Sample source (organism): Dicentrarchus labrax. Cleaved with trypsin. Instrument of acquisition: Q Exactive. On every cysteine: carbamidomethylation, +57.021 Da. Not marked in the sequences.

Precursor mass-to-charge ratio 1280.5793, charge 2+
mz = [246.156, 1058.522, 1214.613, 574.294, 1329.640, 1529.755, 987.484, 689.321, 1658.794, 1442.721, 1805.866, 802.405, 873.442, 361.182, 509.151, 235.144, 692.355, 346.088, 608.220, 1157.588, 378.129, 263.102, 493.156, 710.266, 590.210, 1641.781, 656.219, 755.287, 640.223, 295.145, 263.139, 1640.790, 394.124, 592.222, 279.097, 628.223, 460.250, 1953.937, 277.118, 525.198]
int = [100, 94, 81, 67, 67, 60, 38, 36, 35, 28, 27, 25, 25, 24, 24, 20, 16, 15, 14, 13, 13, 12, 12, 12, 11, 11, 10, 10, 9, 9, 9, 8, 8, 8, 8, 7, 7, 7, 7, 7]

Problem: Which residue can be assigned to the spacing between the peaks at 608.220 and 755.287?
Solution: The gap comes to 147.067. The residue that fits is phenylalanine (F), residue mass 147.068.

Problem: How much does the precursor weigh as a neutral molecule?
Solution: With 1.00728 as the proton mass, (m/z − 1.00728) × 2 = 2559.144 Da.

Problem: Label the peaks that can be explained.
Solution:
a(2) 235.144
y(2) 246.156
internal DF 263.102
b(2) 263.139
internal FE 277.118
internal YD 279.097
internal FF 295.145
internal DDD 346.088
y(3) 361.182
internal DDF 378.129
internal YDD 394.124
y(4) 460.250
internal DDDF 493.156
internal YDDD 509.151
internal DDFF 525.198
y(5) 574.294
b(5)-H2O 590.210
b(5) 608.220
y(6) 689.321
b(6) 755.287
y(7) 802.405
y(8) 873.442
y(9) 987.484
y(10) 1058.522
y(11) 1157.588
y(12) 1214.613
y(13) 1329.640
y(14) 1442.721
y(15) 1529.755
y(16)-H2O 1640.790
y(16)-NH3 1641.781
y(16) 1658.794
y(17) 1805.866

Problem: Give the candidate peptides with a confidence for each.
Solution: VYDDDFFESLDGVANALDNVDAR (confidence 99%)

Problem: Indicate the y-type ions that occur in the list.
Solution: y2, y3, y4, y5, y6, y7, y8, y9, y10, y11, y12, y13, y14, y15, y16 and y17.

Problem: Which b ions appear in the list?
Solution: b2, b5 and b6.